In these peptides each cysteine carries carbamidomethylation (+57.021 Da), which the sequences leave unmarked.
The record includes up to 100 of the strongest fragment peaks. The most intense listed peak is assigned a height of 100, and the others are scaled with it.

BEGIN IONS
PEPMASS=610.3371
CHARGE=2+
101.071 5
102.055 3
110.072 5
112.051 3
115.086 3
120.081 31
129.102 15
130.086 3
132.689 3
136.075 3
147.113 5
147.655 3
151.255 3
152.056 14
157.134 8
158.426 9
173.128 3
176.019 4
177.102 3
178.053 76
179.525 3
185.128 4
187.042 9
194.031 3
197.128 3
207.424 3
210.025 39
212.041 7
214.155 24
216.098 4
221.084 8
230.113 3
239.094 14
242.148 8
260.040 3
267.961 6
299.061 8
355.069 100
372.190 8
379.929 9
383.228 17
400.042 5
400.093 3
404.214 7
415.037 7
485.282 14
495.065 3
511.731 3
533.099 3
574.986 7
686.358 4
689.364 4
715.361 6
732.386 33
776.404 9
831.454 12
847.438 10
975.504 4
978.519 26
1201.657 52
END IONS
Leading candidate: QLFVNTLQEK - very high, 99%
Mods: none | Molecular formula: C55H90N14O17 | Calculated monoisotopic mass: 1218.6608 Da | Mass error: -1.0 ppm | Intensity explained: 27% | Neutral mass: 1218.660 Da | Stretches of unproven order: Q1-L2, N5-L7, Q8-E9
Assigned peaks: 101.07 is a1, 102.06 is immonium E, 120.08 is immonium F, 129.10 is y1-18, 130.09 is y1-17, 147.11 is y1, 214.16 is a2, 242.15 is b2, 372.19 is b3-17, 404.21 is y3, 686.36 is b6-17, 715.36 is y6-17, 732.39 is y6, 831.45 is y7, 978.52 is y8

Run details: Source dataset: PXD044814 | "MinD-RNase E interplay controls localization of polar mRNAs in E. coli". Taxon: Escherichia coli. The study asks which proteins localize E. coli mRNAs to the cell poles. Polar transcripts tagged with MS2 binding sites, or an untagged binding-site control, were expressed in a minicell-producing strain. Proteins bound to MS2-GFP were pulled down from purified minicells with anti-GFP and identified by LC-MS/MS. The sample: strain: chi1488 (minicell-producing); material: minicells (cell poles); extract: anti-GFP pull-down of MS2-GFP-bound RNA, on-bead tryptic digest. The digest was prepared with trypsin. Recorded on Q Exactive Plus. The software merged each recognised isotope cluster into one peak at charge 1.